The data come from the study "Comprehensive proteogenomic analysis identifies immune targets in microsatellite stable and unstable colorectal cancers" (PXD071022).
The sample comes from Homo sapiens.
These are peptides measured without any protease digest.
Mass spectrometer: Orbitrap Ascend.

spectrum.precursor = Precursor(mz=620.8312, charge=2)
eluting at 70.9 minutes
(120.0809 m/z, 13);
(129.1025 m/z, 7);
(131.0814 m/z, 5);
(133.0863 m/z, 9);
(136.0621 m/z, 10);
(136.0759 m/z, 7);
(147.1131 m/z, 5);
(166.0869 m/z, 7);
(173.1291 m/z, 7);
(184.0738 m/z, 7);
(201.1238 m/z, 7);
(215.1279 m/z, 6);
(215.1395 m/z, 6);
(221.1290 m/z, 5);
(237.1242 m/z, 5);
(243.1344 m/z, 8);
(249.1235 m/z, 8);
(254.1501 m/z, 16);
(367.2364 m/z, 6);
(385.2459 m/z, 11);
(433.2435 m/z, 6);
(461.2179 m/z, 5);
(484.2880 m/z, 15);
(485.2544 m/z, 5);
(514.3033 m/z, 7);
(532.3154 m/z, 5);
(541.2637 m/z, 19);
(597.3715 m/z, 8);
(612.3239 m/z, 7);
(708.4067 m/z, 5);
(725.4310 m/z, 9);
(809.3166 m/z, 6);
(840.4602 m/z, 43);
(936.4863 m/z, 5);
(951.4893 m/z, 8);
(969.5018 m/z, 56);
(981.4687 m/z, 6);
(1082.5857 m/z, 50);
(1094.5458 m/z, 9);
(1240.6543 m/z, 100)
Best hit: GTLEDQLSHLK
Conf.: 0.99
Runners-up: nothing close
PTMs: none | Share of listed intensity explained: 73% | Backbone bonds with an ion: 8 of 10 | Protein: Alpha-actinin-4 (ACTN4, O43707) | Residues: 681-691 | Taxon: Homo sapiens | Residues the ladder does not order: G1-T2, S8-H9
Interpreted peaks: y1-H2O (129.1025); a2 (131.0814); y1 (147.1131); internal-LS-CO (173.1291); internal-LS (201.1238); internal-TL (215.1395); internal-LE (243.1344); b3-H2O (254.1501); y4 (484.2880); y8(2+) (485.2544); y5 (597.3715); prec-NH3(2+) (612.3239); y6-NH3 (708.4067); y6 (725.4310); y7 (840.4602); y8-H2O (951.4893); y8 (969.5018); b9 (981.4687); y9 (1082.5857); b10 (1094.5458); prec (1240.6543)